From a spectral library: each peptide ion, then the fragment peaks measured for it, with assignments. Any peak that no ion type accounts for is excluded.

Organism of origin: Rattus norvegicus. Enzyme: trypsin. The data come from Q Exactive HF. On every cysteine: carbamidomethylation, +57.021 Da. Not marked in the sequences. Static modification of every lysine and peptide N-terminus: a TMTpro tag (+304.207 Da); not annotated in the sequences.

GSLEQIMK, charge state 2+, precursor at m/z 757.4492
1. (305.214 0.07) = cleaved tag
2. (362.236 0.05) = b1
3. (449.268 0.06) = b2
4. (451.320 0.20) = y1
5. (534.357 0.03) = a3
6. (562.352 0.07) = b3
7. (582.360 0.19) = y2
8. (695.445 0.09) = y3
9. (791.459 0.04) = a5
10. (819.453 0.27) = b5
11. (823.503 0.08) = y4
12. (904.544 0.04) = a6
13. (932.537 0.22) = b6
14. (952.546 0.05) = y5
15. (1063.578 0.11) = b7
16. (1152.664 0.03) = y7
17. (1513.889 1.00) = precursor
Certainty: confident, 99%

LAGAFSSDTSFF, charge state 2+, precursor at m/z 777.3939
1. (120.081 1.00) = imm F
2. (157.061 0.03) = int(SS-H2O)
3. (166.086 0.05) = y1
4. (175.071 0.03) = int(SS)
5. (203.066 0.03) = int(SD)
6. (207.113 0.14) = int(FS-CO)
7. (217.097 0.03) = int(FS-H2O)
8. (235.108 0.07) = int(FS)
9. (313.155 0.11) = y2
10. (418.299 0.15) = b1
11. (489.336 0.10) = b2
12. (546.357 0.16) = b3
13. (589.399 0.07) = a4
14. (617.394 0.76) = b4
15. (736.468 0.08) = a5
16. (764.463 0.58) = b5
17. (823.500 0.03) = a6
18. (833.484 0.16) = b6-H2O
19. (851.494 0.32) = b6
20. (920.516 0.08) = b7-H2O
21. (938.527 0.08) = b7
22. (1035.544 0.04) = b8-H2O
23. (1053.554 0.19) = b8
24. (1154.601 0.04) = b9
25. (1223.623 0.17) = b10-H2O
Certainty: confident, 99%